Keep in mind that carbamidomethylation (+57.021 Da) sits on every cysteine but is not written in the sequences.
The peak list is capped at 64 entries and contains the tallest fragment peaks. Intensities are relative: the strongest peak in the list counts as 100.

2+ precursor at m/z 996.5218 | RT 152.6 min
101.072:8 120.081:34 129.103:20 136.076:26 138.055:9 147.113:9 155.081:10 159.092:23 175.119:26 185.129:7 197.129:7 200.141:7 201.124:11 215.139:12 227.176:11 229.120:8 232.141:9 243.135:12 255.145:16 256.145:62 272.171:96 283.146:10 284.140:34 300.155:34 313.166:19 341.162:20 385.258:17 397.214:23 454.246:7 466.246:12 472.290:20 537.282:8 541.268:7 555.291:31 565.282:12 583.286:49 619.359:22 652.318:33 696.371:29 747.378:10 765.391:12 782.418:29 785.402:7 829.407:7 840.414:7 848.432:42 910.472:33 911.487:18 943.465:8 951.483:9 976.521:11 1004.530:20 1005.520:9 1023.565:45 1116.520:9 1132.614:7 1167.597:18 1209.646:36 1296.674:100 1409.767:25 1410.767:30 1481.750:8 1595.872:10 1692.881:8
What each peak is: 175.119 (y1 +R); 272.171 (y2 +P); 385.258 (y3 +I); 472.290 (y4 +S); 619.359 (y5 +F); 782.418 (y6 +Y); 910.472 (y7 +Q); 1023.565 (y8 +L); 1209.646 (y9 +W); 1296.674 (y10 +S); 1409.767 (y11 +L); 1692.881 (y13 +PW); 243.135 (b2 +[+27.9949]-TI); 300.155 (b3 +G); 397.214 (b4 +P); 583.286 (b5 +W); 696.371 (b6 +L); 255.145 (y2-NH3); 565.282 (b5-H2O); 765.391 (b7-H2O); 951.483 (b8-H2O); 215.139 (a2); 555.291 (a5); 155.081 (internal GP); 201.124 (internal LS); 256.145 (internal PW-CO); 284.140 (internal PW); 341.162 (internal GPW); 454.246 (internal IGPW); 101.072 (immonium Q); 120.081 (immonium F); 136.076 (immonium Y); 159.092 (immonium W); 1410.767 (y11 M+1)
Interpretation: [+27.9949]-TIGPWLSWLQYFSIPR (medium)
Measured neutral mass: 1991.029 Da

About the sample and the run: The sample originates from Mus musculus. Conditions of this sample: genotype: wild type; material: kidney; extract: integral membrane fraction (carbonate-extracted); time: adult. Proteolytic enzyme: trypsin.